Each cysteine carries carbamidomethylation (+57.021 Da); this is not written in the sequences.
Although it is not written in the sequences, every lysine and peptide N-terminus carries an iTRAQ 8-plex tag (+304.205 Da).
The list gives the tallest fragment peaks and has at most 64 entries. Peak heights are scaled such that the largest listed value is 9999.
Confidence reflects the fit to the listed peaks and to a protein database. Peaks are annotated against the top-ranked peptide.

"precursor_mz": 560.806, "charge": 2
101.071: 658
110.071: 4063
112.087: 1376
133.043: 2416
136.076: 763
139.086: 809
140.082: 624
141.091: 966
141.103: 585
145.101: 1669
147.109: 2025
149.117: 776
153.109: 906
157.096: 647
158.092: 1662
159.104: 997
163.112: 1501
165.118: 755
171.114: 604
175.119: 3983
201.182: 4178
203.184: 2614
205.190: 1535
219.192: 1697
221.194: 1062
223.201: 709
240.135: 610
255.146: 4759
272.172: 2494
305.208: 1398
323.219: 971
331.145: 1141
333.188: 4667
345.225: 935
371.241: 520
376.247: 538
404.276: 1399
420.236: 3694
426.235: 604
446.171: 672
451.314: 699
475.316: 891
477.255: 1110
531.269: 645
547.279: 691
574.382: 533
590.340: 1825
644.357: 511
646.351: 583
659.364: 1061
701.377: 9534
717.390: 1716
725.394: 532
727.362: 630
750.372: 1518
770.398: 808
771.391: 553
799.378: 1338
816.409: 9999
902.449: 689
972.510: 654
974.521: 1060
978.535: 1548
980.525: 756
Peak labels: y1 (175.119); y2 (272.172); y3 (371.241); y4 (531.269); y5 (644.357); y6 (701.377); b1 (420.236); b2 (477.255); b3 (590.340); b4 (750.372); y1-NH3 (158.092); y2-NH3 (255.146); internal GLC (331.145); imm(R-NH3) (112.087); imm(C(cam)) (133.043)
Call: N(deam)GLCVPR
Chance of being right: 99%
Elemental formula: C40[13C]7H81N14[15N]O14S; Share of listed intensity explained: 36%; Protein match: Apolipoprotein M (APOM, A0A8C2RS10); Location: 226-232; Organism: Capra hircus

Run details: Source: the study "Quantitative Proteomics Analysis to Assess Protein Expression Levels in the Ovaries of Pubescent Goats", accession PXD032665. The sample was prepared from Capra hircus. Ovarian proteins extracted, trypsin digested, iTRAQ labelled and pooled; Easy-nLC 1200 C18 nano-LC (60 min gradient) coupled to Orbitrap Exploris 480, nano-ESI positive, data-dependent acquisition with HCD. Sample details: strain: Anhui white goat; material: ovary; itraq mix: prepubertal and pubertal ovaries. Protease used: trypsin.